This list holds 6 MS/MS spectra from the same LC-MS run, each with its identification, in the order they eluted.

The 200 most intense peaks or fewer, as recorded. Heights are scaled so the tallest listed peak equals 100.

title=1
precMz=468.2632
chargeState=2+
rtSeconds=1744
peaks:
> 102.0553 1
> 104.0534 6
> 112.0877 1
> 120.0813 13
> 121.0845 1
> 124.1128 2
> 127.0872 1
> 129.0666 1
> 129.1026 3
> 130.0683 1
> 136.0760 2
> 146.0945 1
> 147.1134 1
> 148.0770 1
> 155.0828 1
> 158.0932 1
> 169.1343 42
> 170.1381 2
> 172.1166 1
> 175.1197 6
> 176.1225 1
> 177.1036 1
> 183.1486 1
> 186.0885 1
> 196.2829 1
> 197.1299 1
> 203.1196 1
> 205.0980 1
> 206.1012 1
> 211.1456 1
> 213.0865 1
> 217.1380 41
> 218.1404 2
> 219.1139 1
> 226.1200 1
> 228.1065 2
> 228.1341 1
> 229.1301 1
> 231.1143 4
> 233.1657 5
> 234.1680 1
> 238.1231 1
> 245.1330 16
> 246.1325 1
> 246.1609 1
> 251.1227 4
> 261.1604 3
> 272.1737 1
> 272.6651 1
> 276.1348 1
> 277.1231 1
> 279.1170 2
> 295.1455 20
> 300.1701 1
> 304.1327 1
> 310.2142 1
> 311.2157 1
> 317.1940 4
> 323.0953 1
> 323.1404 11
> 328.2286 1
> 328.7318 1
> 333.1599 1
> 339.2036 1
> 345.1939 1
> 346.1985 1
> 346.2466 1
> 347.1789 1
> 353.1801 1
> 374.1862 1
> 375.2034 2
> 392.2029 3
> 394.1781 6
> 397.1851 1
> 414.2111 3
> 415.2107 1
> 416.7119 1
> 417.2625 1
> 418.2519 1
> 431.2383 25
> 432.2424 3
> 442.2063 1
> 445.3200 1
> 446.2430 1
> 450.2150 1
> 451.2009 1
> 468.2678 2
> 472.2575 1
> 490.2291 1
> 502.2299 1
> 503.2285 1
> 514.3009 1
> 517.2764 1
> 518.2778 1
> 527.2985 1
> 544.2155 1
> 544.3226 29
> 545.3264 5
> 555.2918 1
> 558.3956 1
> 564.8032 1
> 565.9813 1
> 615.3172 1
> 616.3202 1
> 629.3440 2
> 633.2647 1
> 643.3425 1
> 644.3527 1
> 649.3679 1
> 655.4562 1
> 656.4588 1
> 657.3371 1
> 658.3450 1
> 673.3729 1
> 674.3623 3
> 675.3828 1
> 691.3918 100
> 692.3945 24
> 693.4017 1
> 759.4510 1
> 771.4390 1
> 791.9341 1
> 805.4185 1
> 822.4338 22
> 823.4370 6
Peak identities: M immonium (104.0534) | R-NH3 immonium (112.0877) | F immonium (120.0813) | F immonium iso1 (121.0845) | y_1-NH3 (158.0932) | y_1 (175.1197) | y_1 iso1 (176.1225) | internal NA (186.0885) | a_2 (217.1380) | a_2 iso1 (218.1404) | internal LN (228.1341) | y_2-NH3 (229.1301) | internal FL-CO (233.1657) | internal FL-CO iso1 (234.1680) | b_2 (245.1330) | internal MF-CO (251.1227) | internal FL (261.1604) | y_5 2+ (272.6651) | internal MF (279.1170) | y_3-NH3 (300.1701) | y_3 (317.1940) | y_6 2+ (346.1985) | internal FLN (375.2034) | b_3 (392.2029) | y_4-NH3 (414.2111) | y_4-NH3 iso1 (415.2107) | y_4 (431.2383) | y_4 iso1 (432.2424) | internal FLNA (446.2430) | y_5-NH3 (527.2985) | y_5 (544.3226) | y_5 iso1 (545.3264) | y_6-NH3 (674.3623) | y_6 (691.3918) | y_6 iso1 (692.3945) | y_6 iso2 (693.4017) | y_7 (822.4338) | y_7 iso1 (823.4370)
Interpretation: LMFLNAAR
Chance of being right: 0.99
Could also be: nothing close
Modified residues: none
Backbone bonds with an ion: 6 of 7
Source protein: endopeptidase La (DVU_1472, Q72C12)
Species: Nitratidesulfovibrio vulgaris
Residues whose order the peaks leave open: none
Looks chimeric with: IPGAFEMPLVAKK, 3+, precursor 467.61. Ions: y_1 (147.1134) | b_2 (211.1456) | b_4 (339.2036) | y_3 (346.2466) | y_5 (558.3956) | b_6 (615.3172) | y_6 (655.4562)

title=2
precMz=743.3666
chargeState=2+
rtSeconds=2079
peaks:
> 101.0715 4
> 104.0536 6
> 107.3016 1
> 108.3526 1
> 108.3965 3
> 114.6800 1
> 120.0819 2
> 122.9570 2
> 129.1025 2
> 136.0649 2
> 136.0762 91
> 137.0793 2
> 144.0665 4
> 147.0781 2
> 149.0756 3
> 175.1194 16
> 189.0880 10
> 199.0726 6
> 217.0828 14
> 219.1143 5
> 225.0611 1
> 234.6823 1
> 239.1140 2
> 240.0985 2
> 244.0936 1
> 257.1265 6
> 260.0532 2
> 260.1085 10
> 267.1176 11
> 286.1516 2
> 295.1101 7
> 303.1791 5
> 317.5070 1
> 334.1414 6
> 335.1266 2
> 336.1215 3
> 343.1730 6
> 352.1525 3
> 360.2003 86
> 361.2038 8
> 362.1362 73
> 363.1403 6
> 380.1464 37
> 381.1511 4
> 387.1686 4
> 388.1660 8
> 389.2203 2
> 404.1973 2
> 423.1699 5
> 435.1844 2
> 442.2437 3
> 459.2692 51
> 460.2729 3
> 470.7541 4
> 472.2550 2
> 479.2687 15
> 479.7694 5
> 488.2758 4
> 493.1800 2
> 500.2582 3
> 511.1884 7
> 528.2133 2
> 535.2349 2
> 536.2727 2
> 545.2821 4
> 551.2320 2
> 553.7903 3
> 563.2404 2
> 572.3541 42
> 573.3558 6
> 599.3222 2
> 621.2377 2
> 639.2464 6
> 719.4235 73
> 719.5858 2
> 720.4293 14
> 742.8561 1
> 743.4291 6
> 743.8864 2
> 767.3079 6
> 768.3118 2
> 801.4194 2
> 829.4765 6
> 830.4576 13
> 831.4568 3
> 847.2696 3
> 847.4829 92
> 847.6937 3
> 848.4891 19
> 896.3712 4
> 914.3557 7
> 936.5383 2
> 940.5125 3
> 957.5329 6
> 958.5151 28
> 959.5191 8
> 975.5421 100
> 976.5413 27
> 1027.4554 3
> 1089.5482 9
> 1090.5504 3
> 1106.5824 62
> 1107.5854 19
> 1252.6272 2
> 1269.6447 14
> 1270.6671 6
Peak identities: Q immonium (101.0715) | M immonium (104.0536) | F immonium (120.0819) | Y immonium (136.0762) | Y immonium iso1 (137.0793) | y_1 (175.1194) | a_2 (189.0880) | b_2-H2O (199.0726) | b_2 (217.0828) | internal QQ (257.1265) | internal MQ (260.1085) | internal YM-CO (267.1176) | y_2-NH3 (286.1516) | internal YM (295.1101) | y_2 (303.1791) | y_3-NH3 (343.1730) | a_3 (352.1525) | y_3 (360.2003) | y_3 iso1 (361.2038) | b_3-H2O (362.1362) | b_3-H2O iso1 (363.1403) | b_3 (380.1464) | b_3 iso1 (381.1511) | internal MQQ (388.1660) | internal QFL (389.2203) | internal QQF (404.1973) | internal YMQ (423.1699) | y_4-NH3 (442.2437) | y_4 (459.2692) | y_4 iso1 (460.2729) | y_8 2+ (488.2758) | b_4-H2O (493.1800) | b_4 (511.1884) | internal MQQF (535.2349) | y_9-NH3 2+ (545.2821) | internal YMQQ (551.2320) | y_9 2+ (553.7903) | y_5 (572.3541) | y_5 iso1 (573.3558) | b_5-H2O (621.2377) | b_5 (639.2464) | y_6 (719.4235) | y_6 iso1 (720.4293) | b_6 (767.3079) | b_6 iso1 (768.3118) | y_7-NH3 (830.4576) | y_7-NH3 iso1 (831.4568) | y_7 (847.4829) | y_7 iso1 (848.4891) | b_7-H2O (896.3712) | y_8-NH3 (958.5151) | y_8-NH3 iso1 (959.5191) | y_8 (975.5421) | y_8 iso1 (976.5413) | b_8 (1027.4554) | y_9-NH3 (1089.5482) | y_9-NH3 iso1 (1090.5504) | y_9 (1106.5824) | y_9 iso1 (1107.5854) | y_10-NH3 (1252.6272) | y_10 (1269.6447)
Interpretation: DTYMQQFLVGQR
Chance of being right: 0.99
Could also be: nothing close
Modified residues: none
Backbone bonds with an ion: 10 of 11
Source protein: Type I secretion outer membrane protein, TolC family (DVU_1013, Q72DB6)
Species: Nitratidesulfovibrio vulgaris
Residues whose order the peaks leave open: D1-T2

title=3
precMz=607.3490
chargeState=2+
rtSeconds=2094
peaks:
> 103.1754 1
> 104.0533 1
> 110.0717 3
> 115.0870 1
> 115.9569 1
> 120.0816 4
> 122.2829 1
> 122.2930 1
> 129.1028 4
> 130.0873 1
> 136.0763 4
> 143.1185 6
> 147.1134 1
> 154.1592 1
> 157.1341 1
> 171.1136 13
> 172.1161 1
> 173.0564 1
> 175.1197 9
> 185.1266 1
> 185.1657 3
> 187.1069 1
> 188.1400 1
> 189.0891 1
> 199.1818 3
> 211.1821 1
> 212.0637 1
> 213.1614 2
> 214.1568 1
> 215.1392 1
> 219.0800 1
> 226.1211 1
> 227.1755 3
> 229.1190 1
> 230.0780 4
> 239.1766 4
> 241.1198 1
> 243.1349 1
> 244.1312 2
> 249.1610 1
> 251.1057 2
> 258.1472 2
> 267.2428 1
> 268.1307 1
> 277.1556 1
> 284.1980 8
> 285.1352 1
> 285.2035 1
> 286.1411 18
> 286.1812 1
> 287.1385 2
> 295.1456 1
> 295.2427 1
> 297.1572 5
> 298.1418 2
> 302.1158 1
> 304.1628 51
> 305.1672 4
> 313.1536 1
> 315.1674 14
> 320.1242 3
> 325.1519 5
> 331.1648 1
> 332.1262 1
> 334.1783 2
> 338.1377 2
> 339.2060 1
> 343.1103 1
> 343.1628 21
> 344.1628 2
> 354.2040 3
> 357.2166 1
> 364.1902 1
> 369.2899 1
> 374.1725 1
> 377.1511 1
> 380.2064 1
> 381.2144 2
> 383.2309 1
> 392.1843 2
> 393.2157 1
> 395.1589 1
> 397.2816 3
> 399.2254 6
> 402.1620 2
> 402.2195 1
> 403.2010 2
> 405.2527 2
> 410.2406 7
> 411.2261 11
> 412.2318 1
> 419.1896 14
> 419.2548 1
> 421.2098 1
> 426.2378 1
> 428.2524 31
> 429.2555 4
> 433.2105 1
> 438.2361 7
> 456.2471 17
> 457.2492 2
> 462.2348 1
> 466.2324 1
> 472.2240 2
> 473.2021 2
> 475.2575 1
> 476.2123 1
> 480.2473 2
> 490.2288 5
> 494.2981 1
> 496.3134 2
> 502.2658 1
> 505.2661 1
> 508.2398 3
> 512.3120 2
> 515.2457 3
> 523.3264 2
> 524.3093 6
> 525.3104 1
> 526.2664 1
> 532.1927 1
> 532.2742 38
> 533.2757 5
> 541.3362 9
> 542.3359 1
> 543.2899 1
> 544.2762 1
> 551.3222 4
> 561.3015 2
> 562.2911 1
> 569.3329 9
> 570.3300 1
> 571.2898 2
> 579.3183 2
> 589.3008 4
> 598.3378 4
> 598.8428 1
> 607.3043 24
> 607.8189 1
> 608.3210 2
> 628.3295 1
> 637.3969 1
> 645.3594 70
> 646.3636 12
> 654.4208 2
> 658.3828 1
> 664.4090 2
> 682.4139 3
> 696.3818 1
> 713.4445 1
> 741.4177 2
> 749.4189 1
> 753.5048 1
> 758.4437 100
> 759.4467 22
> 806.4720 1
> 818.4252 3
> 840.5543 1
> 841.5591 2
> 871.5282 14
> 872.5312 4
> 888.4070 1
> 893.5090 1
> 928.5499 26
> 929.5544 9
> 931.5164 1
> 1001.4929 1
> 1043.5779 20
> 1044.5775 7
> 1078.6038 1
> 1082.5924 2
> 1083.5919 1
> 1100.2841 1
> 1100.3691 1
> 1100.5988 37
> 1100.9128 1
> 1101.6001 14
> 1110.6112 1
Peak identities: a_2 (143.1185) | b_2 (171.1136) | b_2 iso1 (172.1161) | internal GD (173.0564) | y_1 (175.1197) | internal LL-CO (199.1818) | internal LL (227.1755) | internal LD (229.1190) | internal GDG (230.0780) | a_3 (258.1472) | b_3-H2O (268.1307) | internal GLL (284.1980) | internal GLL iso1 (285.2035) | b_3 (286.1411) | y_2-NH3 (287.1385) | y_2 (304.1628) | y_2 iso1 (305.1672) | a_4 (315.1674) | b_4-H2O (325.1519) | b_4 (343.1628) | b_4 iso1 (344.1628) | internal GLLI (397.2816) | internal DGLL (399.2254) | y_3-NH3 (402.1620) | y_3 (419.1896) | a_5 (428.2524) | a_5 iso1 (429.2555) | b_5-H2O (438.2361) | b_5 (456.2471) | b_5 iso1 (457.2492) | y_4-NH3 (515.2457) | y_4 (532.2742) | y_4 iso1 (533.2757) | a_6 (541.3362) | a_6 iso1 (542.3359) | b_6-H2O (551.3222) | b_6 (569.3329) | precursor-H2O 2+ (598.3378) | precursor-H2O 2+ iso1 (598.8428) | y_5-NH3 (628.3295) | y_5 (645.3594) | y_5 iso1 (646.3636) | a_7 (654.4208) | b_7-H2O (664.4090) | b_7 (682.4139) | y_6-NH3 (741.4177) | y_6 (758.4437) | y_6 iso1 (759.4467) | y_7 (871.5282) | y_7 iso1 (872.5312) | y_8 (928.5499) | y_8 iso1 (929.5544) | y_9 (1043.5779) | y_9 iso1 (1044.5775) | y_10-H2O (1082.5924) | y_10-H2O iso1 (1083.5919) | y_10 (1100.5988) | y_10 iso1 (1101.6001)
Interpretation: LGDGLLILDER
Chance of being right: 0.99
Could also be: nothing close
Modified residues: none
Backbone bonds with an ion: 10 of 10
Source protein: Pyruvate ferredoxin oxidoreductase, alpha subunit (porA, Q72BR5)
Species: Nitratidesulfovibrio vulgaris
Residues whose order the peaks leave open: none

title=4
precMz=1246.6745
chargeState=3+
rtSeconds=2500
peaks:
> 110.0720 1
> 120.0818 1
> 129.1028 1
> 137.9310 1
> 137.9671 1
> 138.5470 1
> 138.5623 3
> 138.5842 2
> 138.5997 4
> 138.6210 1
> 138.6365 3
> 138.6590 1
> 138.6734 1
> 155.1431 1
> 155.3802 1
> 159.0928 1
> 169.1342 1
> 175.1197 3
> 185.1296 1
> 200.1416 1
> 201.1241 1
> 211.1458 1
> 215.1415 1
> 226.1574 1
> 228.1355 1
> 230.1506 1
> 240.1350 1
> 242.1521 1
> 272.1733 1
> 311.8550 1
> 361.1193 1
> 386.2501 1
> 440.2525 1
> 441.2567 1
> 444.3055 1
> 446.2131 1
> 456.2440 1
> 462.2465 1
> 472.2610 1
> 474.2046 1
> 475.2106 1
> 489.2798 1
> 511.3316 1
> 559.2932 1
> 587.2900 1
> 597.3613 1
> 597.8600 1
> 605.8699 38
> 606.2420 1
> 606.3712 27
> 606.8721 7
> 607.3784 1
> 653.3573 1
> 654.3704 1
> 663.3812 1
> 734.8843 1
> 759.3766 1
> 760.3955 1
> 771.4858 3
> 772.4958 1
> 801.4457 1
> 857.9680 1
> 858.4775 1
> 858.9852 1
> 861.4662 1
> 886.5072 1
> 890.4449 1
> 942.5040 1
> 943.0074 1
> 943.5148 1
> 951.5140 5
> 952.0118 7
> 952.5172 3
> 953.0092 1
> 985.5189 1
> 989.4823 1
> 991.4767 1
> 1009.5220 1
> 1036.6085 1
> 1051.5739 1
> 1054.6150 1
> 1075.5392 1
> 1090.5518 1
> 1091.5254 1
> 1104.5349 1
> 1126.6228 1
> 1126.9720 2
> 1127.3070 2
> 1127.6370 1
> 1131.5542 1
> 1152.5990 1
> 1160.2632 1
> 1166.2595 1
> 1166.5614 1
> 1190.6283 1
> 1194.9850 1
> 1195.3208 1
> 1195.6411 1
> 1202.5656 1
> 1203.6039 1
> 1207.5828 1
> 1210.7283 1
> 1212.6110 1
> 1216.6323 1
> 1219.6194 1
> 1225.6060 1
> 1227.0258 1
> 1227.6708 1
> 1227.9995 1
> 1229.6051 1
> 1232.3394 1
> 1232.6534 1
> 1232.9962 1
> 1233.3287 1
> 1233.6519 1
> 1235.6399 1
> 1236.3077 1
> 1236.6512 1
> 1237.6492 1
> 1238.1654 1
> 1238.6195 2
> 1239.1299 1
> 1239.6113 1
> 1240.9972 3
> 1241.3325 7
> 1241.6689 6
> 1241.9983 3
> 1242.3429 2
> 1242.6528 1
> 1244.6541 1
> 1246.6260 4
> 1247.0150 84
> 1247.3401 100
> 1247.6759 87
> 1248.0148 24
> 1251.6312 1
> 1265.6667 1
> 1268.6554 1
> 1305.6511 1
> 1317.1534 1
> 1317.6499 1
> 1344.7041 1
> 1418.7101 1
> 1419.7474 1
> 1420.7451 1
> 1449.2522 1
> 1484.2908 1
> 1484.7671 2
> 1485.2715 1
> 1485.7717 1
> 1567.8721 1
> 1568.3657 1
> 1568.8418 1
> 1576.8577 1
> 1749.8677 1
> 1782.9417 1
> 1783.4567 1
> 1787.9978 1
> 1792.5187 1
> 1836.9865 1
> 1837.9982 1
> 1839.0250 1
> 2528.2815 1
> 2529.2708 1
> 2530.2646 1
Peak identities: y_1 (175.1197) | internal IA (185.1296) | internal NI-CO (200.1416) | internal IS (201.1241) | internal IP (211.1458) | internal PK (226.1574) | internal NI (228.1355) | b_3 (361.1193) | y_6 2+ (386.2501) | internal DPKV (440.2525) | internal DPKV iso1 (441.2567) | y_3 (444.3055) | internal NDLI (456.2440) | b_4 (474.2046) | b_4 iso1 (475.2106) | a_5 (559.2932) | b_5 (587.2900) | y_10-NH3 2+ (597.3613) | y_10-NH3 2+ iso1 (597.8600) | y_10 2+ (605.8699) | y_10 2+ iso1 (606.3712) | y_10 2+ iso2 (606.8721) | y_10 2+ iso3 (607.3784) | y_11-H2O 2+ (654.3704) | y_11 2+ (663.3812) | y_6 (771.4858) | y_6 iso1 (772.4958) | y_14 2+ (858.4775) | y_14 2+ iso1 (858.9852) | y_7 (886.5072) | y_16-H2O 2+ (942.5040) | y_16-NH3 2+ (943.0074) | y_16-NH3 2+ iso1 (943.5148) | y_16 2+ (951.5140) | y_16 2+ iso1 (952.0118) | y_16 2+ iso2 (952.5172) | y_10 (1210.7283) | precursor-NH3 3+ (1240.9972) | precursor-NH3 3+ iso1 (1241.3325) | precursor-NH3 3+ iso2 (1241.6689) | precursor-NH3 3+ iso3 (1241.9983) | b_11-NH3 (1251.6312) | b_11 (1268.6554) | y_28-NH3 2+ (1567.8721) | y_28-NH3 2+ iso1 (1568.3657) | b_17 (1836.9865) | b_17 iso1 (1837.9982) | b_23 (2528.2815) | b_23 iso1 (2529.2708) | b_23 iso2 (2530.2646)
Interpretation: MNDLIPISRVEGVIALDGENIYDPKVDVVELRR
Chance of being right: 0.90
Could also be: nothing close
Modified residues: none
Backbone bonds with an ion: 12 of 32
Source protein: Phosphate import ATP-binding protein PstB (pstB, Q72D46)
Species: Nitratidesulfovibrio vulgaris
Residues whose order the peaks leave open: M1-D3, P6-E11, G12-D17, G18-E19, N20-Y22, P24-V26, V28-E30, L31-R32

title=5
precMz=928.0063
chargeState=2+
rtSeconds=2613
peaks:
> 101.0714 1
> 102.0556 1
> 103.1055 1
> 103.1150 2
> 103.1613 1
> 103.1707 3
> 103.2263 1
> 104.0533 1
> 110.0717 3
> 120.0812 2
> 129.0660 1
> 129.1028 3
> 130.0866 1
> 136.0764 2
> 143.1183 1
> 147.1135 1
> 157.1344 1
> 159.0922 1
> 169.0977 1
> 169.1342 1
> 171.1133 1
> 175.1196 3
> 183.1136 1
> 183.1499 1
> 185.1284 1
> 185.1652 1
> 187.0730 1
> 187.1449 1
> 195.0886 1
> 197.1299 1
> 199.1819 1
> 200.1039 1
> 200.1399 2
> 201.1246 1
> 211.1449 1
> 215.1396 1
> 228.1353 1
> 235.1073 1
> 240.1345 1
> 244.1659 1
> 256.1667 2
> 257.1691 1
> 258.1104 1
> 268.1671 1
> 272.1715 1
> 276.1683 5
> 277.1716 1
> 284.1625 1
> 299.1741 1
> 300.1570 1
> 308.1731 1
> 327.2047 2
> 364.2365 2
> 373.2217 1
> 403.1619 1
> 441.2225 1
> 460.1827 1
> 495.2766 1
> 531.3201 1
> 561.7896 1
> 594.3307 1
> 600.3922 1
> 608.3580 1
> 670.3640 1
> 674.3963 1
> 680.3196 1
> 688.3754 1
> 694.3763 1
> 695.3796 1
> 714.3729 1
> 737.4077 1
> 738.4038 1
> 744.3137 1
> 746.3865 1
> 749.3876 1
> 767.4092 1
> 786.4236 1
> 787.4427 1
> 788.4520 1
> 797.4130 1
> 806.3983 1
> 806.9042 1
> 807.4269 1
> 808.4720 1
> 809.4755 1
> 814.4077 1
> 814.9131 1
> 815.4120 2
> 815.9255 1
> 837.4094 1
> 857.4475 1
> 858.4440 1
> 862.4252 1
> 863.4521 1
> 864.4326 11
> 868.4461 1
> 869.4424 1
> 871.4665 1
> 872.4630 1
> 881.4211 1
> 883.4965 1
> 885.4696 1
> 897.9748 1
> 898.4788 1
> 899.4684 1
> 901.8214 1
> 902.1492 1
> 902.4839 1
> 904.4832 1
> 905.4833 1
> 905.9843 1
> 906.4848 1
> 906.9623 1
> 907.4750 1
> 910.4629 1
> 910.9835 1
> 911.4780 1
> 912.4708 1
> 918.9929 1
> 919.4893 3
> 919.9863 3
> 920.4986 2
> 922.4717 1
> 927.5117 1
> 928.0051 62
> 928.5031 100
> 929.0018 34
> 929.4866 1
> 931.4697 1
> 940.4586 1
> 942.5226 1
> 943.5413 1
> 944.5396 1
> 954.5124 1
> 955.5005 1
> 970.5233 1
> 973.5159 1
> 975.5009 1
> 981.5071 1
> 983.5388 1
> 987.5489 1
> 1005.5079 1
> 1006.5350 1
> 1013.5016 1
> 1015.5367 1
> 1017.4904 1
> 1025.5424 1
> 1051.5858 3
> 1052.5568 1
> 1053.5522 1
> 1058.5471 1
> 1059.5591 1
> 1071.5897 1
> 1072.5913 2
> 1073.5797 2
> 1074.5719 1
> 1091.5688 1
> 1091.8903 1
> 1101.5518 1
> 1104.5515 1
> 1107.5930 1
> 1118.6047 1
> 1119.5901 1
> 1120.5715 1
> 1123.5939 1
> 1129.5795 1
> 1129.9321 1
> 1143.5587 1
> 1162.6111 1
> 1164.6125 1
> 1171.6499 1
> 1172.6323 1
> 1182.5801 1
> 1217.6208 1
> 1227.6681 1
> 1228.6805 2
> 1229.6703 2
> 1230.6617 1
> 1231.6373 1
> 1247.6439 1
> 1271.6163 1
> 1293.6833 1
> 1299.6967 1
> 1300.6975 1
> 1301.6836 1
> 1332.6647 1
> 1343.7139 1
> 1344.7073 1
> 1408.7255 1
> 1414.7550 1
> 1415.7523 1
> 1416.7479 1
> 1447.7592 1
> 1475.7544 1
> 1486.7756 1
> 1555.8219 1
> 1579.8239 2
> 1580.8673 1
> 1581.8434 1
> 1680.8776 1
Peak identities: E immonium (102.0556) | M immonium (104.0533) | H immonium (110.0717) | y_1 (175.1196) | a_2 (199.1819) | y_2 (276.1683) | y_2 iso1 (277.1716) | b_3 (364.2365) | b_4 (495.2766) | b_5 (608.3580) | y_5 (674.3963) | b_6 (737.4077) | y_12 2+ (746.3865) | y_6-NH3 (786.4236) | y_13-NH3 2+ (806.3983) | y_13-NH3 2+ iso1 (806.9042) | y_13 2+ (814.9131) | y_13 2+ iso1 (815.4120) | y_7-NH3 (857.4475) | y_7-NH3 iso1 (858.4440) | b_7 (868.4461) | b_7 iso1 (869.4424) | y_14 2+ (871.4665) | precursor-H2O 2+ (918.9929) | precursor-NH3 2+ (919.4893) | precursor-NH3 2+ iso1 (919.9863) | precursor 2+ (928.0051) | precursor 2+ iso1 (928.5031) | precursor 2+ iso2 (929.0018) | y_8-NH3 (970.5233) | b_9 (1052.5568) | b_9 iso1 (1053.5522) | y_9 (1118.6047) | y_10 (1247.6439) | y_11-NH3 (1343.7139) | y_11-NH3 iso1 (1344.7073) | b_13 (1579.8239) | b_14 (1680.8776)
Interpretation: LLHMLEMLAERLETR
Chance of being right: 0.99
Could also be: nothing close
Modified residues: none
Backbone bonds with an ion: 11 of 14
Source protein: Tetratricopeptide repeat protein (DVU_1843, Q72AZ7)
Species: Nitratidesulfovibrio vulgaris
Residues whose order the peaks leave open: L8-A9, R11-E13

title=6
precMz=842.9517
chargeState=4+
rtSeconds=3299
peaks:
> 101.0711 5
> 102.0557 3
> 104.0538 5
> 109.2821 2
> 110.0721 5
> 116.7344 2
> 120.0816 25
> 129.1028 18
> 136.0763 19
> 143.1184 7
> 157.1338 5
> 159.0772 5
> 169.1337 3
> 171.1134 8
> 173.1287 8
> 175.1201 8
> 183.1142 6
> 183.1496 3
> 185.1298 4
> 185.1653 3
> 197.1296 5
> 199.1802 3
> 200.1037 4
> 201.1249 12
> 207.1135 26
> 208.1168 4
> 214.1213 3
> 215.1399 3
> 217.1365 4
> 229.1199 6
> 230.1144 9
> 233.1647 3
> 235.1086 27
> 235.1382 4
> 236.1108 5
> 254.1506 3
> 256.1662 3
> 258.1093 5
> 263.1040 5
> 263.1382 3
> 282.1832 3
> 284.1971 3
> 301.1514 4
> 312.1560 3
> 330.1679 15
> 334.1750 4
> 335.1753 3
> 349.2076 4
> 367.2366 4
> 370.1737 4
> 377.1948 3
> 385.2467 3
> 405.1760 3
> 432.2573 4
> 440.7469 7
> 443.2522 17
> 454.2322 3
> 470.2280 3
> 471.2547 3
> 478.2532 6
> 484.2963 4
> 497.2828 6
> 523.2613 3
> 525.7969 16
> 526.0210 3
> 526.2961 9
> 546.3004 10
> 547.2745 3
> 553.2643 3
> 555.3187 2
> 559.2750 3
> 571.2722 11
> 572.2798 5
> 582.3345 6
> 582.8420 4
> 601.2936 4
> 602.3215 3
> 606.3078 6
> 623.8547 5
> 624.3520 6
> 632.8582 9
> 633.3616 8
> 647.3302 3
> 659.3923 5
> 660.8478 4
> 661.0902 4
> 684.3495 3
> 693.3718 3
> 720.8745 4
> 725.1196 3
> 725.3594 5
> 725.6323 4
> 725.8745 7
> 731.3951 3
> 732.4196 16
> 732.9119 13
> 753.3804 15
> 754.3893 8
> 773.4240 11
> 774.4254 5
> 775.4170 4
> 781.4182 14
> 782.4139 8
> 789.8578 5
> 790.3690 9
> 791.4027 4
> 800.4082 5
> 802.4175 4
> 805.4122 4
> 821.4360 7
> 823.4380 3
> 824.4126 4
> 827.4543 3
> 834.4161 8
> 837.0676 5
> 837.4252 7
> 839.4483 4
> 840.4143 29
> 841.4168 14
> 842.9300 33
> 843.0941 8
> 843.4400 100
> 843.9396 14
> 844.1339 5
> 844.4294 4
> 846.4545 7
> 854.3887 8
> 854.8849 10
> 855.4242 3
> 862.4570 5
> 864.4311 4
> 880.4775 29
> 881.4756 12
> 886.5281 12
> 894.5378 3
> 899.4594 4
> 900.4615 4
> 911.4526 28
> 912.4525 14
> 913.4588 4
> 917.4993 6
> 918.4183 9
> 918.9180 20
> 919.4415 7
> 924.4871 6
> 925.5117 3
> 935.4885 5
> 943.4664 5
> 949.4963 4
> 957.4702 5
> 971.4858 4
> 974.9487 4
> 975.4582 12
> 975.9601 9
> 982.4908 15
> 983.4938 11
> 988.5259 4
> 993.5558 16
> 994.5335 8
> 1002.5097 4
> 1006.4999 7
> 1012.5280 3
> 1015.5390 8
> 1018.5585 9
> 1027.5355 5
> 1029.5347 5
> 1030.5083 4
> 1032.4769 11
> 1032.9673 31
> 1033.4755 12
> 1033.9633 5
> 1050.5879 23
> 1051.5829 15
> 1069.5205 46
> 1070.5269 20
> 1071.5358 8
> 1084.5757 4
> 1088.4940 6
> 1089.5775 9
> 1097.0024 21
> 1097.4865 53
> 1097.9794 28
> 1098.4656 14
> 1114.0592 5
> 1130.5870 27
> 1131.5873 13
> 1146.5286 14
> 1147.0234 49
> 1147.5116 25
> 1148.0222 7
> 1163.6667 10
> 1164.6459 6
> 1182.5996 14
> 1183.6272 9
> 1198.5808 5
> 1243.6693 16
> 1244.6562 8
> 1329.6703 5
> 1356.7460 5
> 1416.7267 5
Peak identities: Q immonium (101.0711) | E immonium (102.0557) | F immonium (120.0816) | y_1-H2O (129.1028) | a_2 (171.1134) | internal SAA (230.1144) | internal LGI (284.1971) | internal TQA (301.1514) | y_3 (349.2076) | y_6 2+ (377.1948) | internal LGIT (385.2467) | internal FQE (405.1760) | internal PATAE (470.2280) | y_4 (478.2532) | b_6-H2O (553.2643) | b_6 (571.2722) | b_6 iso1 (572.2798) | y_5 (606.3078) | y_6 (753.3804) | y_6 iso1 (754.3893) | b_8 (781.4182) | y_7 (840.4143) | y_7 iso1 (841.4168) | b_9-H2O (862.4570) | b_9 (880.4775) | b_9 iso1 (881.4756) | y_8 (911.4526) | y_8 iso1 (912.4525) | y_8 iso2 (913.4588) | y_9 (982.4908) | y_9 iso1 (983.4938) | b_10 (993.5558) | b_11 (1050.5879) | b_11 iso1 (1051.5829) | y_10 (1069.5205) | y_10 iso1 (1070.5269) | y_10 iso2 (1071.5358) | b_12 (1163.6667) | y_11 (1182.5996) | y_12 (1329.6703) | y_13 (1416.7267)
Interpretation: TPATAEPLVLGITQASLTTSSFISAASFQETTK
Chance of being right: 0.98
Could also be: nothing close
Modified residues: none
Backbone bonds with an ion: 17 of 32
Source protein: DNA-directed RNA polymerase subunit beta' (rpoC, Q727C6)
Species: Nitratidesulfovibrio vulgaris
Residues whose order the peaks leave open: T1-E6, P7-L8, T13-S20, T31-K33

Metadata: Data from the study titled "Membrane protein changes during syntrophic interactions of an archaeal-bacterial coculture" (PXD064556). Species listed for the study: Nitratidesulfovibrio vulgaris str. Hildenborough and Methanococcus maripaludis S2. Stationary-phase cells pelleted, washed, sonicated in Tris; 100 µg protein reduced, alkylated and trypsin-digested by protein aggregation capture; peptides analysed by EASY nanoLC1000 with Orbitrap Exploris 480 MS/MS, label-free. Conditions of this sample: material: whole cells; medium: CCMA medium, anaerobic, 37 °C; time: stationary phase. The protease here was trypsin. Instrument: Orbitrap Exploris 480; fragmentation: HCD.